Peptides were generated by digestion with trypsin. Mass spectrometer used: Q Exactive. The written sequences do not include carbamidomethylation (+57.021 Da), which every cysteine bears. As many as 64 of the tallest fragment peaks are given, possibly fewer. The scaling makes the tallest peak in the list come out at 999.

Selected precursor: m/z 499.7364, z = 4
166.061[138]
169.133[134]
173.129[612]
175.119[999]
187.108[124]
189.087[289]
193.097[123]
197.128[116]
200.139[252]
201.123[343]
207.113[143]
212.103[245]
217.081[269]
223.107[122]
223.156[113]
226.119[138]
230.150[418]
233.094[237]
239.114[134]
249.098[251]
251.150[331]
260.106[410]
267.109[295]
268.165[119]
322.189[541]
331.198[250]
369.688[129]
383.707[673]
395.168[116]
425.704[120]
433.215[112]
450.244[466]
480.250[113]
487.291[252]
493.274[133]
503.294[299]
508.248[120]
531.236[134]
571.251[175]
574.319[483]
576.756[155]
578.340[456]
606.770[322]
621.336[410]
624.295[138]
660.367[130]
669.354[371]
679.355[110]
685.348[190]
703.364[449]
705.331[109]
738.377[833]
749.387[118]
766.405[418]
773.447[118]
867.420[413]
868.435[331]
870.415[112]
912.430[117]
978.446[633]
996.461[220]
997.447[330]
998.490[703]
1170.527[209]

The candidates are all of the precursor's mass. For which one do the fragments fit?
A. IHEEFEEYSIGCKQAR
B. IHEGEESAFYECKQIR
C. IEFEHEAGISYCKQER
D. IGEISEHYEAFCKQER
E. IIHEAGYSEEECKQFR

Option E, IIHEAGYSEEECKQFR. Matched fragment ions of the b and y series: 2 for A, 2 for B, 1 for C, 2 for D and 11 for E.

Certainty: secure, 99%
Ion assignments: 175.119 (y1+) | 322.189 (y2+) | 369.688 (y5++) | 395.168 (HEAG internal) | 425.704 (y6-NH3++) | 433.215 (y3-NH3+) | 450.244 (y3+) | 493.274 (b4+) | 578.340 (y4+) | 606.770 (y9++) | 621.336 (b6+) | 738.377 (y5+) | 867.420 (y6+) | 978.446 (y7-H2O+) | 996.461 (y7+)